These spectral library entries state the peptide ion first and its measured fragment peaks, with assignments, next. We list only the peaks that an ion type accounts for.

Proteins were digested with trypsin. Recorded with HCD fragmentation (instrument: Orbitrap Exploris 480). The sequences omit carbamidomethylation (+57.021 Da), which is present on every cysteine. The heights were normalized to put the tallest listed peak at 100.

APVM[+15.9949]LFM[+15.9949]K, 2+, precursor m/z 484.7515
```
120.081 | 52 = immonium F
129.102 | 100 = y1-H2O
130.086 | 43 = y1-NH3
141.102 | 53 = a2
147.113 | 67 = y1
169.097 | 36 = b2
230.150 | 11 = y2-CH4SO
294.149 | 16 = y2
344.164 | 18 = int PVM[+15.9949]
408.195 | 8 = int M[+15.9949]LF
417.233 | 33 = y7-CH4SO++
441.217 | 16 = y3
449.233 | 20 = y7++
457.248 | 10 = int PVM[+15.9949]L
490.303 | 11 = y4-CH4SO
554.302 | 13 = y4
637.338 | 48 = y5-CH4SO
701.337 | 20 = y5
736.406 | 34 = y6-CH4SO
800.405 | 14 = y6
```
Confidence in the match: confident